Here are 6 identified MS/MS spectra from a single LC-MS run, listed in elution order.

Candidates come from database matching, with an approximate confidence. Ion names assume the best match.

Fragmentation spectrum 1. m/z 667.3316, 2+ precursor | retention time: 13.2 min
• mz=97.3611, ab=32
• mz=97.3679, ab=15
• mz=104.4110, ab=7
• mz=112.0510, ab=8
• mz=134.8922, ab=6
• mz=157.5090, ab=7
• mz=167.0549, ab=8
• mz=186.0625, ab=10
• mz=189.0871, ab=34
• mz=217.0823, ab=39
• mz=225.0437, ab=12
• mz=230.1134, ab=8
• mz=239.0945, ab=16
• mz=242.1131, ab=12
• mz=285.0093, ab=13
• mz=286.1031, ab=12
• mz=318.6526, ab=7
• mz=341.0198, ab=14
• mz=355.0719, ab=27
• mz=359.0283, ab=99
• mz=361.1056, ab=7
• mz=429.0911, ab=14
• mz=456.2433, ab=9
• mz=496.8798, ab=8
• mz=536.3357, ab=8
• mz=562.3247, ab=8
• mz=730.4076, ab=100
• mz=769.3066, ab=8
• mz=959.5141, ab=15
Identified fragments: 562.32 y(6), 730.41 y(8), 959.51 y(10), 217.08 b(2), 286.10 b(3)-H2O, 189.09 a(2), 456.24 internal PASTV
Candidates:
1. SESATQPASTVAGK [probable]

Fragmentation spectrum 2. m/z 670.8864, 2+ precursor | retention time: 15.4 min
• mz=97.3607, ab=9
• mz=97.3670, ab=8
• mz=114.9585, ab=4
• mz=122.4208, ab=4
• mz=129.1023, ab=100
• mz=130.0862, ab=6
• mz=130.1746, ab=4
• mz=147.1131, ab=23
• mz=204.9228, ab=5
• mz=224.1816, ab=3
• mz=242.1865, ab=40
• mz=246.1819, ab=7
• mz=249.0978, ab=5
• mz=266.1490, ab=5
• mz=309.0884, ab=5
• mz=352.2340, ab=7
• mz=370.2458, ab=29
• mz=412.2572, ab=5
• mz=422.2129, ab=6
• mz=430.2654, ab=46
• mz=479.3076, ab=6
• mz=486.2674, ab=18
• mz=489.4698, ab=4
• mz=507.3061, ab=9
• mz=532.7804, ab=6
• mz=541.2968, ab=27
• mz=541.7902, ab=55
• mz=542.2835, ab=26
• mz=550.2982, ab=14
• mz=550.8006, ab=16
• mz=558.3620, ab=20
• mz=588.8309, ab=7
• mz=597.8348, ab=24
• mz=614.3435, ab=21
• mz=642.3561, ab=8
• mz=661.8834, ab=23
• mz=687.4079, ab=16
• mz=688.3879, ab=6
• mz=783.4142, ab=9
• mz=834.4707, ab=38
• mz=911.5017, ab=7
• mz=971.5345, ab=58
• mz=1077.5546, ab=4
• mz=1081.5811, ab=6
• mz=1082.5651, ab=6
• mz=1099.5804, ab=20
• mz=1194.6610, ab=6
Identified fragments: 147.11 y(1), 246.18 y(2), 430.27 y(4), 558.36 y(5), 687.41 y(6), 834.47 y(7), 971.53 y(8), 486.27 y(8) 2+, 1099.58 y(9), 550.30 y(9) 2+, 614.34 y(10) 2+, 242.19 b(2), 370.25 b(3), 507.31 b(4), 783.41 b(6), 911.50 b(7), 1194.66 b(10), 597.83 b(10) 2+, 129.10 y(1)-H2O, 130.09 y(1)-NH3, 412.26 y(4)-H2O, 1081.58 y(9)-H2O, 1082.57 y(9)-NH3, 541.30 y(9)-H2O 2+, 541.79 y(9)-NH3 2+, 352.23 b(3)-H2O, 588.83 b(10)-H2O 2+, 479.31 a(4), 661.88 precursor-H2O 2+, 550.80 y(9) 2+ isotope
Candidates:
1. LKQHFEKPSVK [secure]

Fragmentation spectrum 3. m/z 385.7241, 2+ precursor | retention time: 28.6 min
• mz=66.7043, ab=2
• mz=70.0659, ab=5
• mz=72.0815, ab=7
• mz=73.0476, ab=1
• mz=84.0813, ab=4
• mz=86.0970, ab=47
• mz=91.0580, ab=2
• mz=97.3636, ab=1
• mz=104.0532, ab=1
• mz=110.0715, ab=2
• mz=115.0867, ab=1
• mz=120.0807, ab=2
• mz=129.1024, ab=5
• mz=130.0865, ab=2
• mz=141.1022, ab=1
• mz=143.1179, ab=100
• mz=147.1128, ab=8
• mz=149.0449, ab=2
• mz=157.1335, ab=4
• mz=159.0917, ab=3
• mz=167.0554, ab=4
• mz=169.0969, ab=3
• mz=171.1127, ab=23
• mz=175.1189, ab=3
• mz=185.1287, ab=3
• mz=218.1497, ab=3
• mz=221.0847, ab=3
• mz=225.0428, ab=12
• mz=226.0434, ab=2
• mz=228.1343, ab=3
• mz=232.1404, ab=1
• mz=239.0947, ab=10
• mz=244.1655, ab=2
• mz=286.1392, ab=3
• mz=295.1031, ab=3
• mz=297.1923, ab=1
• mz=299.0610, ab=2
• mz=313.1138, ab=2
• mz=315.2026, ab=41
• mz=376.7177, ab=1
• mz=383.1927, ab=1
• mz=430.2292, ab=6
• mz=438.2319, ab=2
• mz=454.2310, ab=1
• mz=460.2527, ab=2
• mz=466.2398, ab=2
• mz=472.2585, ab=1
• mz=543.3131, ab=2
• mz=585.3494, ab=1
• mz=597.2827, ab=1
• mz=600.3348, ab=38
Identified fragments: 147.11 y(1), 218.15 y(2), 315.20 y(3), 430.23 y(4), 543.31 y(5), 600.33 y(6), 171.11 b(2), 228.13 b(3), 129.10 y(1)-H2O, 130.09 y(1)-NH3, 297.19 y(3)-H2O, 438.23 b(5)-H2O, 143.12 a(2), 376.72 precursor-H2O 2+, 141.10 internal PA-CO, 169.10 internal PA, 286.14 internal GLD, 383.19 internal GLDP, 70.07 P immonium, 84.08 K-NH3 immonium, 86.10 L/I immonium
Candidates:
1. GLGLDPAK [secure]

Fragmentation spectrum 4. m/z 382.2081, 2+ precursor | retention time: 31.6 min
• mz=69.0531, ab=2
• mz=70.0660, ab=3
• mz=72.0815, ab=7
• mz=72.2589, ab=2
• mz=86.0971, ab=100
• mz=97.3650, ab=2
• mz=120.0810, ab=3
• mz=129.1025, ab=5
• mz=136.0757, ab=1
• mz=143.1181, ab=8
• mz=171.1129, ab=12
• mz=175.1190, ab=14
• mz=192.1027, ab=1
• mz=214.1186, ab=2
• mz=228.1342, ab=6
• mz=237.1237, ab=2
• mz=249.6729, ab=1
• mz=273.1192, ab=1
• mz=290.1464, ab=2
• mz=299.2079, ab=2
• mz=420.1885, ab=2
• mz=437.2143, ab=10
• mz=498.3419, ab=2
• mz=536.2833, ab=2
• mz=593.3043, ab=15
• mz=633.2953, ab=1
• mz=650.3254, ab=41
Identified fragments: 175.12 y(1), 290.15 y(2), 437.21 y(3), 536.28 y(4), 593.30 y(5), 650.33 y(6), 171.11 b(2), 228.13 b(3), 273.12 y(2)-NH3, 420.19 y(3)-NH3, 633.30 y(6)-NH3, 143.12 a(2), 214.12 internal GGV, 72.08 V immonium, 86.10 L/I immonium, 120.08 F immonium
Candidates:
1. LGGVFDR [secure]

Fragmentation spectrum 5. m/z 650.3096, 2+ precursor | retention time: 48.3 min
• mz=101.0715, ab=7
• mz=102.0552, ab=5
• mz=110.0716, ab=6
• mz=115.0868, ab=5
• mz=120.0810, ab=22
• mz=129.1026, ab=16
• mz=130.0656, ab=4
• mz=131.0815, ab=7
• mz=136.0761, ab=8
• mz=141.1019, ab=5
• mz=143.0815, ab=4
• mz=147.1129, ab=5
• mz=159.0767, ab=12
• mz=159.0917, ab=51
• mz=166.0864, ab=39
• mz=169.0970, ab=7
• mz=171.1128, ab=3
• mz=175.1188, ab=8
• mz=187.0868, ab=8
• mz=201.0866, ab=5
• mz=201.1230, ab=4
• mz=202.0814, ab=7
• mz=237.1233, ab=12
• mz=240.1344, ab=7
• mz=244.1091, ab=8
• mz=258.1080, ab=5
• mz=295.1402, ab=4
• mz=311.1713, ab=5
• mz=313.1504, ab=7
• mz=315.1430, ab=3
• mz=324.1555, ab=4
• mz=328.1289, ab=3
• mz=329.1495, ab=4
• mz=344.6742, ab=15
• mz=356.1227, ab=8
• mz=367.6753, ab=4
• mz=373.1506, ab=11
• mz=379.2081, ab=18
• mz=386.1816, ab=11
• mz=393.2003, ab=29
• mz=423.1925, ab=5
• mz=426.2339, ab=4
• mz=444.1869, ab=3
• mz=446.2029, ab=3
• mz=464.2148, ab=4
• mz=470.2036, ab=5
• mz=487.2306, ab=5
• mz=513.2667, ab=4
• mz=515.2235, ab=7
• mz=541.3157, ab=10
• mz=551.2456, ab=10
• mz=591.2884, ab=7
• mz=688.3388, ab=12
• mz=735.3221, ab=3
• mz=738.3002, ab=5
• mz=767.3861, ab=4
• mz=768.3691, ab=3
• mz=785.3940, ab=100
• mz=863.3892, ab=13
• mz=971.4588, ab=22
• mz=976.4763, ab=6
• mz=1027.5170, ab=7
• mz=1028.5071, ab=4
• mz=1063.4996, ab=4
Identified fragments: 175.12 y(1), 379.21 y(3), 591.29 y(5), 688.34 y(6), 344.67 y(6) 2+, 785.39 y(7), 393.20 y(7) 2+, 971.46 y(9), 143.08 b(2), 386.18 b(4), 515.22 b(5), 767.39 y(7)-H2O, 768.37 y(7)-NH3, 115.09 a(2), 487.23 a(5), 244.11 internal WG, 315.14 internal AWG, 324.16 internal EPP, 373.15 internal WGE, 444.19 internal AWGE, 464.21 internal PPPDG, 470.20 internal WGEP, 102.06 E immonium, 120.08 F immonium, 159.09 W immonium
Candidates:
1. AAWGEPPPDGFR [secure]

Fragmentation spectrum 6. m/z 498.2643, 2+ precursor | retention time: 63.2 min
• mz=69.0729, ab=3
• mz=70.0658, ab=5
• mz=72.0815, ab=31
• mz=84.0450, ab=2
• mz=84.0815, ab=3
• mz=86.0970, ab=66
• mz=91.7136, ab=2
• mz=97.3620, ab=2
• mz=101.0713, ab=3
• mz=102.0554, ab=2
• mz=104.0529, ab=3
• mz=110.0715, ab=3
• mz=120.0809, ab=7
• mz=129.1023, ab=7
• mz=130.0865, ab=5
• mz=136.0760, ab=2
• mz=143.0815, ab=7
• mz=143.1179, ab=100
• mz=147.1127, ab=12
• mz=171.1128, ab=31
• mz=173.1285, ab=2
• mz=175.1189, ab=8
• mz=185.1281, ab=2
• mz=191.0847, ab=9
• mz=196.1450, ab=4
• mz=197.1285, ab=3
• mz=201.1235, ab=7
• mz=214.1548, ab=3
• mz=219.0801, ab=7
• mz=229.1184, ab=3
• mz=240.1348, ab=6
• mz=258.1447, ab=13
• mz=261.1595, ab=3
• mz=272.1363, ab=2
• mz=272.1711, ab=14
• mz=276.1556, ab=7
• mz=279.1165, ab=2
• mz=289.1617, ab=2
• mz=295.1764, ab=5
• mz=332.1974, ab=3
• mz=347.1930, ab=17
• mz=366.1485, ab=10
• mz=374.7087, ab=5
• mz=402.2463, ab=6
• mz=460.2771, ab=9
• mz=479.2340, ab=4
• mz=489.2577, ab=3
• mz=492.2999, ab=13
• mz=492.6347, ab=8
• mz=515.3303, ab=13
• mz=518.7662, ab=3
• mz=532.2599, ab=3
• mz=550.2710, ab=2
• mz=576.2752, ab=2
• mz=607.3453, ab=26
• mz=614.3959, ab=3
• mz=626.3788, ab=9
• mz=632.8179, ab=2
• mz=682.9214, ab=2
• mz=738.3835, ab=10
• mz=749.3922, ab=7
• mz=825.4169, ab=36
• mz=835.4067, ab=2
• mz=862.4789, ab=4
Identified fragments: 147.11 y(1), 276.16 y(2), 347.19 y(3), 460.28 y(4), 607.35 y(5), 738.38 y(6), 825.42 y(7), 171.11 b(2), 258.14 b(3), 129.10 y(1)-H2O, 130.09 y(1)-NH3, 240.13 b(3)-H2O, 143.12 a(2), 489.26 precursor-H2O 2+, 173.13 internal LS-CO, 185.13 internal LA, 191.08 internal SM-CO, 201.12 internal LS, 219.08 internal SM, 261.16 internal FL, 279.12 internal MF, 332.20 internal FLA, 366.15 internal SMF, 479.23 internal LSMF, 84.05 E-H2O immonium, 84.08 K-NH3 immonium, 86.10 L/I immonium, 102.06 E immonium, 104.05 M immonium, 120.08 F immonium
Candidates:
1. GLSMFLAEK [secure]

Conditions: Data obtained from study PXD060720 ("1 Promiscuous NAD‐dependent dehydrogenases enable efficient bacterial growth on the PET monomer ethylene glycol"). Source species: Paracoccus denitrificans SD1. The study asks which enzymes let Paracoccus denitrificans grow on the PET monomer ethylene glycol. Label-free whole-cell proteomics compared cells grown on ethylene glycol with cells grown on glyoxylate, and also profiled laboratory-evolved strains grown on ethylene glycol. Recorded for this sample: material: cells. The digestion used trypsin. Acquisition details: instrument Orbitrap Exploris 480, fragmentation HCD.